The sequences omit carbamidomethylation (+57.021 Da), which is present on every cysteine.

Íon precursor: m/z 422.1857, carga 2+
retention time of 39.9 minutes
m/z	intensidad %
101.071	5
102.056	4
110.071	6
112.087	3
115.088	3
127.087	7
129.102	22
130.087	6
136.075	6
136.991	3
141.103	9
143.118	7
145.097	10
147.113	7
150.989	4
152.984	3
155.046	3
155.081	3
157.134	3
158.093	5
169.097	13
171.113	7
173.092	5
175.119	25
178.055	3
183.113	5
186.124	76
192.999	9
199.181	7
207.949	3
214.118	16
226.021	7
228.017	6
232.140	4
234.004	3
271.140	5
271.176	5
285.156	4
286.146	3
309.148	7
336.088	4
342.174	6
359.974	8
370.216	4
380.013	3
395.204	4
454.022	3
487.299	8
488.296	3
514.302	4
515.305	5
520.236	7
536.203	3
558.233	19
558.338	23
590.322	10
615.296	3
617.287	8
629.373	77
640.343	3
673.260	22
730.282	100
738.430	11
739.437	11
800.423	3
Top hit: LGDM[Dioxidation]YGR (prob. 90%)
Modifications: dioxidation on M4; Chemical formula: C34H54N10O13S; Precursor mass error: -2.8 ppm; Bond coverage: 6 of 6; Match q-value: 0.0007; Residues whose order the peaks leave open: none
Assigned peaks: y6 = 730.282, y1 = 175.119, y5 = 673.260, y4 = 558.233, a2 = 143.118, b2 = 171.113, Imm-Y = 136.075, y1-17 = 158.093, y3 = 395.204, y2 = 232.140, int(GDM[Dioxidation]) = 336.088, Imm-R-17 = 112.087

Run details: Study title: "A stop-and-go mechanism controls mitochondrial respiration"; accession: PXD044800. The specimen is from Saccharomyces cerevisiae. Experimental condition: material: mitochondria. Protease for the digest: trypsin. MS instrument: Orbitrap Exploris 480.